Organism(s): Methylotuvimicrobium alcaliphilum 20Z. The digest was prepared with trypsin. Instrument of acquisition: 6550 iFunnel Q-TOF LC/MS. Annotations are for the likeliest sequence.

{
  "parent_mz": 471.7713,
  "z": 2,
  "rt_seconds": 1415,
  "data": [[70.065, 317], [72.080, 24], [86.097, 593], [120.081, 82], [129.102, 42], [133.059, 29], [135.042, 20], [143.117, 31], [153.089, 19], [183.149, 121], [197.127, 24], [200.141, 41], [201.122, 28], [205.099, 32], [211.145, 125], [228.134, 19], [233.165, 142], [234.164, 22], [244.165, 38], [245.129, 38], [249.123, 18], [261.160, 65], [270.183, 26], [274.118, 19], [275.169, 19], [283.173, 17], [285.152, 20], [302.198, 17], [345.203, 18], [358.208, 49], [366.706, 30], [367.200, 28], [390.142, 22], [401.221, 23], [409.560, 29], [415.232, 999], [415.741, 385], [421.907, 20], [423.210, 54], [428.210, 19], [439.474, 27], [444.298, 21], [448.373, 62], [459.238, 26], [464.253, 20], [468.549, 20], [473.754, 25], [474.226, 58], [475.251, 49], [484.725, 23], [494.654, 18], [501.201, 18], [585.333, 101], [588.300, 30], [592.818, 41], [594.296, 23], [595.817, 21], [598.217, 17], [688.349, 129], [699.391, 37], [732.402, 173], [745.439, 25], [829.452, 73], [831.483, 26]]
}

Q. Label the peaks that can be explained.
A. 244.17 -> y2+ +PK | 732.40 -> y6+ | 366.71 -> y6++ | 829.45 -> y7+ +P | 415.23 -> y7++ | 211.15 -> b2+ +IP | 358.21 -> b3+ +F | 585.33 -> b5+ +IN | 699.39 -> b6+ +N | 129.10 -> y1-H2O+ | 183.15 -> a2+ | 200.14 -> int(IN-CO) | 228.13 -> int(IN) | 233.17 -> int(FI-CO) | 245.13 -> int(PF) | 261.16 -> int(FI) | 70.07 -> imm(P) | 86.10 -> imm(L/I) | 120.08 -> imm(F)

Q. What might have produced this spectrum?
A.
1. IPFINNPK (98%)

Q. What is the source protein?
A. Glutamine synthetase (glnA, G4T2S0), residues 346 to 353.

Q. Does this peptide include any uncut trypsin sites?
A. Missed sites: 0.